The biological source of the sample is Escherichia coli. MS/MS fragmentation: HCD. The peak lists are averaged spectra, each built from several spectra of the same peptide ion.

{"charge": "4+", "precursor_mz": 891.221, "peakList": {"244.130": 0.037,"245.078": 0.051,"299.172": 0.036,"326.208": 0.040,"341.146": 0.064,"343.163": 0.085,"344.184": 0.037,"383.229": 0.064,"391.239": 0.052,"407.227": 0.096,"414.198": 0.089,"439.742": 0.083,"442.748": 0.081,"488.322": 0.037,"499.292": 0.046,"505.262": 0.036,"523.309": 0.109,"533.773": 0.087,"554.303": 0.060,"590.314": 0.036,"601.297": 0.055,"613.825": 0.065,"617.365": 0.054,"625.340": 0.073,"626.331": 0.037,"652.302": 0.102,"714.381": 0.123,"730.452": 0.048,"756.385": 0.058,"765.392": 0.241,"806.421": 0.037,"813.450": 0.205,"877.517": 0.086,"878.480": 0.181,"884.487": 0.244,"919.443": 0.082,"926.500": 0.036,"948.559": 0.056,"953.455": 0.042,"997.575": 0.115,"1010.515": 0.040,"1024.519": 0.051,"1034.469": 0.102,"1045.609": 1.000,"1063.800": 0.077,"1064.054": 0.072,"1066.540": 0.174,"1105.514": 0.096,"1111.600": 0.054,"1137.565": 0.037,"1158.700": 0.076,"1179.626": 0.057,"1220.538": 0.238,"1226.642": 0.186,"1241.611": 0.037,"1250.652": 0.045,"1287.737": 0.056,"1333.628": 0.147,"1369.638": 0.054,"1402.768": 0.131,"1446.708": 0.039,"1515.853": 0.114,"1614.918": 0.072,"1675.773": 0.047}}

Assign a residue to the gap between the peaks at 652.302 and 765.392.
The spacing comes out at 113.090. That corresponds to leucine or isoleucine (L/I), residue mass 113.084.

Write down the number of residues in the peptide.
34 residues in total.

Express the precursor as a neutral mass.
Take the m/z, subtract 1.00728, multiply what remains by 4, and you get 3560.855 Da.

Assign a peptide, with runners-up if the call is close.
GHATDVAIIMGLAGNSPQDVVIDEIPAFIELVTR
Match probability: 99%

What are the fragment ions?
internal DE: 245.078
internal GLAG: 299.172
internal PQD: 341.146
internal QDV: 343.163
b9 2+: 439.742
y4: 488.322
b10 2+: 505.262
y9 2+: 523.309
b11 2+: 533.773
b12 2+: 590.314
y5: 617.365
b7: 652.302
y6: 730.452
b8: 765.392
y7: 877.517
b9: 878.480
y8: 948.559
y9: 1045.609
b11: 1066.540
y10: 1158.700
b12: 1179.626
b13: 1250.652
y11: 1287.737
y12: 1402.768
y13: 1515.853
y14: 1614.918

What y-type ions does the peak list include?
y4, y5, y6, y7, y8, y9, y10, y11, y12, y13 and y14.

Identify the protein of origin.
L-serine dehydratase TdcG (tdcG, P42630), residues 59 to 92.